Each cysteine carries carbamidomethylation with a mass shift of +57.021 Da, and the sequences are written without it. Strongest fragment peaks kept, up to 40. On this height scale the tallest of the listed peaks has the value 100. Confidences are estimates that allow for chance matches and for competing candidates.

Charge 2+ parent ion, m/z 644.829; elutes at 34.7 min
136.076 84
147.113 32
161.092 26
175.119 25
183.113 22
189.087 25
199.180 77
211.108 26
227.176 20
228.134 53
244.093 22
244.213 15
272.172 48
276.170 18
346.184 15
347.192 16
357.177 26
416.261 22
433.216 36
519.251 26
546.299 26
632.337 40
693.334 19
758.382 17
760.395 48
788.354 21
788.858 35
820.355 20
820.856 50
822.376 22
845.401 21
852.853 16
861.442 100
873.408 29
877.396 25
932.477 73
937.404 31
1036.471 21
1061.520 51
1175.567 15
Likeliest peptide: LNEATQLNETR (very strong)
Mods: none
Molecular formula: C52H89N17O21
Bonds covered: 9 of 10
Protein: Phorbol-ester/DAG-type domain-containing protein (EHI_197040, C4LVC1)
Location: 102-112
Protein's organism: Entamoeba histolytica
Measured neutral mass: 1287.643 Da
Order not fixed by the main ion series: N8-E9
Labelled peaks: 175.12: y1, 276.17: y2, 519.25: y4, 632.34: y5, 760.40: y6, 861.44: y7, 932.48: y8, 1061.52: y9, 1175.57: y10, 228.13: b2, 357.18: b3, 211.11: b2-NH3
Likely co-fragmented peptide: TSYDEM[+15.9949]LSGNR [z=2] - 189.09: b2, 346.18: y3, 433.22: y4, 546.30: y5, 693.33: y6, 822.38: y7, 937.40: y8

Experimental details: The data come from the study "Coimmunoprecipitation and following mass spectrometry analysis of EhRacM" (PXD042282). Organism of origin: Entamoeba histolytica HM-1:IMSS. The sample: strain: HM-1:IMSS; material: trophozoites; genotype: HA-EhRacM overexpression; treatment: DSP crosslinking; medium: BIS medium; extract: anti-HA co-immunoprecipitation eluate. Digestion: trypsin. What were the spectra measured on? Orbitrap Fusion Lumos.